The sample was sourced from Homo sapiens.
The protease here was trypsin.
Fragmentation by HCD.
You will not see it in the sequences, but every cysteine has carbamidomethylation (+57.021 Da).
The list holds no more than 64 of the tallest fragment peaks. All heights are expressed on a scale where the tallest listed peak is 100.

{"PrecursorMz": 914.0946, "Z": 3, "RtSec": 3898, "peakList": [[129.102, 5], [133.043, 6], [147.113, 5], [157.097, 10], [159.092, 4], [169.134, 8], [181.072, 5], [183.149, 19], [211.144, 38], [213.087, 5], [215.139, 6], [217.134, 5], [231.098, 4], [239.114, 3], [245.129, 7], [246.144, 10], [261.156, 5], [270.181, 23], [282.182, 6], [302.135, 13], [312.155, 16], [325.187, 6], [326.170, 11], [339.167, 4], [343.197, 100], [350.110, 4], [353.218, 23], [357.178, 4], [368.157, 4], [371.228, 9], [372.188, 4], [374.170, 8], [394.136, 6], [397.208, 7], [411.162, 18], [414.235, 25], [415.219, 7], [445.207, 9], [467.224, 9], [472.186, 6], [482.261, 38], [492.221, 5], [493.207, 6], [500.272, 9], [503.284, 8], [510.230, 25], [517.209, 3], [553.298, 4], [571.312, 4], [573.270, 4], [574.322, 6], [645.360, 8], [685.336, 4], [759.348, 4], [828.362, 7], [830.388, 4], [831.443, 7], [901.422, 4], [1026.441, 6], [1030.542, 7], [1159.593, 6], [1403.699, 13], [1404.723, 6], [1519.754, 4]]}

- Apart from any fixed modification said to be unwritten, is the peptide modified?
  Yes, it bears carbamylation on the N-terminus.

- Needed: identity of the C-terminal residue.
  Lysine [K].

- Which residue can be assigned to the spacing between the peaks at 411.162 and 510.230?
  The step is 99.068; valine (V) has residue mass 99.068 and matches it.

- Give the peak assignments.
  147.113 y1 +K
261.156 y2 +N
503.284 y4 +LE
574.322 y5 +A
645.360 y6 +A
831.443 y7 +W
1030.542 y9 +AQ
1159.593 y10 +E
1403.699 y12 +PF
181.072 b1 +(carb)-H
411.162 b3 +TE
510.230 b4 +V
1026.441 b9
129.102 y1-H2O
372.188 y3-H2O
492.221 b4-H2O
374.170 b7-H2O^2
312.155 int PVD
326.170 int EVP
339.167 int LEN-H2O
357.178 int LEN
445.207 int PFEA
472.186 int CPVD
517.209 int PTGTC
573.270 int PFEAQ
759.348 int PFEAQW
133.043 immonium C(cam)
159.092 immonium W

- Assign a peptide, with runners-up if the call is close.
  (carb)-HTEVPTGTCPVDPFEAQWAALENK, 99%

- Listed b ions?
  b1, b3, b4 and b9.

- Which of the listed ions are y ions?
  y1, y2, y4, y5, y6, y7, y9, y10 and y12.

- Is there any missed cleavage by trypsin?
  None present.